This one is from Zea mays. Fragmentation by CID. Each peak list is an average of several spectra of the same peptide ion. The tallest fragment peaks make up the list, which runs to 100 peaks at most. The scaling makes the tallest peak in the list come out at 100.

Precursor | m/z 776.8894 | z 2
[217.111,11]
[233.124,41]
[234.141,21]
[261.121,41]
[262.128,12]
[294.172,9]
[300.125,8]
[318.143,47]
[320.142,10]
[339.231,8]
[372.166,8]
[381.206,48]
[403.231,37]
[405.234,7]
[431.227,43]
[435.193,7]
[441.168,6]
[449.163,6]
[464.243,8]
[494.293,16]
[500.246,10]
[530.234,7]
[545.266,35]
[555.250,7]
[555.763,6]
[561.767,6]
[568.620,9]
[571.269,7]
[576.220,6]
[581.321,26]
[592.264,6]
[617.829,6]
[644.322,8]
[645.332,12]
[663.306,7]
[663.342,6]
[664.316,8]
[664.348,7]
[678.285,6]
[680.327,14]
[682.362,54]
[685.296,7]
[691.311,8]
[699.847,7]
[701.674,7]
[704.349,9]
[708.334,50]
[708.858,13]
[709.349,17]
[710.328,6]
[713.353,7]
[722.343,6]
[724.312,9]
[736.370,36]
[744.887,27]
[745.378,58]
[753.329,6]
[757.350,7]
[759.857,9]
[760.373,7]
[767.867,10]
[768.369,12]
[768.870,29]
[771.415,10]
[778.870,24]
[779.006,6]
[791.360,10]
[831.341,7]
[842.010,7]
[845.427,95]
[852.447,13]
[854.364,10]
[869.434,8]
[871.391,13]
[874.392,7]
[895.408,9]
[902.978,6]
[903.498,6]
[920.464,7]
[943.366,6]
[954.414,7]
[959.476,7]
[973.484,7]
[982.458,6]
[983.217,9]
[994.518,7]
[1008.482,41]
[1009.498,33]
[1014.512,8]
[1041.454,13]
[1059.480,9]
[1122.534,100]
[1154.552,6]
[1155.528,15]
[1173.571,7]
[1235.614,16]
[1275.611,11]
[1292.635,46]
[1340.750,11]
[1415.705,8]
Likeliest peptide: M[+15.9949]LGINYYTSIFSK
Estimated probability: 99%
Modifications: oxidation on M1
Chemical formula: C72H109N15O21S
Organism: Zea mays
Residues the ladder does not order: M1-L2, S12-K13
Fragment assignments:
234.141  y(2)
381.206  y(3)
494.293  y(4)
581.321  y(5)
682.362  y(6)
845.427  y(7)
1008.482  y(8)
1122.534  y(9)
561.767  y(9)++
1235.614  y(10)
1292.635  y(11)
261.121  b(2)
318.143  b(3)
431.227  b(4)
545.266  b(5)
708.334  b(6)
871.391  b(7)
1059.480  b(9)
217.111  y(2)-NH3
664.348  y(6)-H2O
1275.611  y(11)-NH3
644.322  b(6)-CH4SO
691.311  b(6)-NH3
854.364  b(7)-NH3
954.414  b(8)-H2O
1041.454  b(9)-H2O
1154.552  b(10)-H2O
1155.528  b(10)-NH3
233.124  a(2)
403.231  a(4)
680.327  a(6)
744.887  p-CH4SO++
767.867  p-H2O++
768.369  p-NH3++
441.168  int. NYY
262.128  b(2) M+1
709.349  b(6) M+1
1009.498  y(8) M+1